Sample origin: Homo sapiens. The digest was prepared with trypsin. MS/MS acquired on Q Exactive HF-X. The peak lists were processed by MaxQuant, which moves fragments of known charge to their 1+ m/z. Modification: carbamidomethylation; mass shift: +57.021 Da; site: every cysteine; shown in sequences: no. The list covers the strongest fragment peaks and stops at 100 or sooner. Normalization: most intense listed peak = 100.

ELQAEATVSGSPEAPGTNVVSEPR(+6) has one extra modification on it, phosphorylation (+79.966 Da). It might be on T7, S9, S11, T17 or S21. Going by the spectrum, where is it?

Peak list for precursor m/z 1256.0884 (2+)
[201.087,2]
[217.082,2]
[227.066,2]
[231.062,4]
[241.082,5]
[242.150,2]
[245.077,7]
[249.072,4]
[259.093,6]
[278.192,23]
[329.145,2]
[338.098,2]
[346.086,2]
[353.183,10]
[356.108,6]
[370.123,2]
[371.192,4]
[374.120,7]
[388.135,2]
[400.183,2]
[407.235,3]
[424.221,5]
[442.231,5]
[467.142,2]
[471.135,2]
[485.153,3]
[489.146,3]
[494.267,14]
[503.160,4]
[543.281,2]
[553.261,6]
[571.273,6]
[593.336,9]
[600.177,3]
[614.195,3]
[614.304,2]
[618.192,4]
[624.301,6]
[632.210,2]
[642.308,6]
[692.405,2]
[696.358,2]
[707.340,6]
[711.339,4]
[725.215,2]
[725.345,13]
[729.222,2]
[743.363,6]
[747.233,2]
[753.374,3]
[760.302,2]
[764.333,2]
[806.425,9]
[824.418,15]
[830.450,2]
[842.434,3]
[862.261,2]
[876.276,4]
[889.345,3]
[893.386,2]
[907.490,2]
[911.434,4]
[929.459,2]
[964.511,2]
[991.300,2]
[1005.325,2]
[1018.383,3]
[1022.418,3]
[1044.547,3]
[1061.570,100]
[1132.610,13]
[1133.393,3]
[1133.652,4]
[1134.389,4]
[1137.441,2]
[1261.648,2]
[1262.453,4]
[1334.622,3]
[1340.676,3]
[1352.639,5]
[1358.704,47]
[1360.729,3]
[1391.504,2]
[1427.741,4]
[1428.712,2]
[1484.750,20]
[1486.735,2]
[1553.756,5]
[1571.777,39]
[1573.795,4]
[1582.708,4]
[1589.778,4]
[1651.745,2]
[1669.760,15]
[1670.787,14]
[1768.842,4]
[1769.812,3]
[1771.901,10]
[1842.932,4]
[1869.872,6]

The location is S11: ELQAEATVSGS(ph)PEAPGTNVVSEPR(+6). Fits S11, not S9: b9 at 929.459 and y15 at 1582.708. Localization to S11 is in line with y15 at 1582.708, y16 at 1669.760 and y17 at 1768.842; localization to T7 is not. There is a fit between y10 at 1061.570, y11 at 1132.610 and y13 at 1358.704 and S11, and none between y10 at 1061.570, y11 at 1132.610 and y13 at 1358.704 and T17.

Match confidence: confident, 99%
Peak labels:
mz,ion
201.087,int. AE
217.082,int. SE
242.150,int. LQ
278.192,y2
329.145,int. QAE
353.183,b3-H2O
371.192,b3
400.183,int. QAEA
407.235,y3
424.221,b4-H2O
442.231,b4
494.267,y4
543.281,a5
553.261,b5-H2O
571.273,b5
593.336,y5
624.301,b6-H2O
642.308,b6
692.405,y6
725.345,b7-H2O
743.363,b7
824.418,b8-H2O
842.434,b8
907.490,y8
929.459,b9
964.511,y9
1044.547,y10-NH3
1061.570,y10
1132.610,y11
1261.648,y12
1352.639,b14-H3PO4
1358.704,y13
1484.750,y15-H3PO4
1571.777,y16-H3PO4
1582.708,y15
1651.745,y16-H2O
1669.760,y16
1768.842,y17
1771.901,y18-H3PO4
1842.932,y19-H3PO4
1869.872,y18